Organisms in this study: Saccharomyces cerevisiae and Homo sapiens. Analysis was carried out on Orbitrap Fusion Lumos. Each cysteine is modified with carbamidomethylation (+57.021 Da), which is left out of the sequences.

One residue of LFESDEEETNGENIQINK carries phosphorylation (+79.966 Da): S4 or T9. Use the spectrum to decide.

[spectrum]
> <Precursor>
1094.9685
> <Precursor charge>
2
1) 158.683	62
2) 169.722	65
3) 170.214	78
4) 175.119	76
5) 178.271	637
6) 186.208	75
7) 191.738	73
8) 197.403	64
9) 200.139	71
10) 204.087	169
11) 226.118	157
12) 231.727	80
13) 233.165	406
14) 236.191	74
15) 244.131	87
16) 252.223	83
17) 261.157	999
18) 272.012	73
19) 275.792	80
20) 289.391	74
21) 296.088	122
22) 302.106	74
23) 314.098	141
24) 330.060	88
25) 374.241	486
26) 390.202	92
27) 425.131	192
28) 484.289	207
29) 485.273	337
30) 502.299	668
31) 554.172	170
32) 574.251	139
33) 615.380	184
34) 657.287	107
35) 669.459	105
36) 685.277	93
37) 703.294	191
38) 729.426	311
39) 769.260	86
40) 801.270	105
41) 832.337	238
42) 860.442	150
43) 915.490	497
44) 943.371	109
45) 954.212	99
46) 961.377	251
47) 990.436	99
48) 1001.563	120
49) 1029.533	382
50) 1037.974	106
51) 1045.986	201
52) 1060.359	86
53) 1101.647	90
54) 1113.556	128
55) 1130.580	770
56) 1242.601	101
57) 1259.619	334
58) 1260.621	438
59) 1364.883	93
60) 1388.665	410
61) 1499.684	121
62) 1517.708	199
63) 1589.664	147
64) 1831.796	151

Site = S4; peptide = LFES[Phospho]DEEETNGENIQINK. The signal assigned to y10 at 1130.580, y11 at 1259.619 and y12 at 1388.665 is compatible with S4 and not with T9.

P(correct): 99%
Assigned peaks:
  374.241 y3
  502.299 y4
  615.380 y5
  729.426 y6
  915.490 y8
  1029.533 y9
  1130.580 y10
  1259.619 y11
  1388.665 y12
  1517.708 y13
  261.157 b2
  390.202 b3
  801.270 b6
  244.131 y2-NH3
  484.289 y4-H2O
  485.273 y4-NH3
  1113.556 y10-NH3
  1242.601 y11-NH3
  1499.684 y13-H2O
  574.251 b5-H3PO4
  703.294 b6-H3PO4
  832.337 b7-H3PO4
  961.377 b8-H3PO4
  1589.664 b14-H3PO4
  233.165 a2
  1045.986 p-H3PO4 2+
  1260.621 y11 13C